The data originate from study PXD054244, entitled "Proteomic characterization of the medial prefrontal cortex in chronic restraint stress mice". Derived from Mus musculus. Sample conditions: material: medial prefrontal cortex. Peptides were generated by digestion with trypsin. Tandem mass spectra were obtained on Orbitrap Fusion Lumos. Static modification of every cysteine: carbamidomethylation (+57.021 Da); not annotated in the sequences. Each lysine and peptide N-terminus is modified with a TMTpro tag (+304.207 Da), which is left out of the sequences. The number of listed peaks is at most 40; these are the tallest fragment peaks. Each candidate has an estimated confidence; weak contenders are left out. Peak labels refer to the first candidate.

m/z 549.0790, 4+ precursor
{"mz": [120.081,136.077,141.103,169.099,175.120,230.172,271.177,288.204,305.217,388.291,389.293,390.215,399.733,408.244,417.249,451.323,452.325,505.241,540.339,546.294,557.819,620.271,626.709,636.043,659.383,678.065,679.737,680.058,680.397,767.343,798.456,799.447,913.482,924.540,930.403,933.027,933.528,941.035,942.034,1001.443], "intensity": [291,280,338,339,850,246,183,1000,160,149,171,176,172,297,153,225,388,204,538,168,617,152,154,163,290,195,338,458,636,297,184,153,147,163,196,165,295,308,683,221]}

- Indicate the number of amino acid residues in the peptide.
  Peptide length = 13 residues.

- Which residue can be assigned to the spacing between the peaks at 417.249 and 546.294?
  The residue matching the gap of 129.045 is glutamate (E), residue mass 129.043.

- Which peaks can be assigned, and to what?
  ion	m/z
y1	175.12
y2-NH3	271.18
y2	288.20
intact tag	305.22
y6-NH3++	399.73
y6++	408.24
y3	417.25
b4++	540.34
y4	546.29
y9++	557.82
b11+++	636.04
y5	659.38
y6-NH3	798.46
y7-NH3	913.48

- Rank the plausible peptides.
  - KLNDALDRLEELR	99%

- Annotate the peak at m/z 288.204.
  At m/z 288.204 the ion is y2, which denotes the last 2 residues (LR), charge 1+.

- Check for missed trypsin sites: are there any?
  2, located after K1 and R8.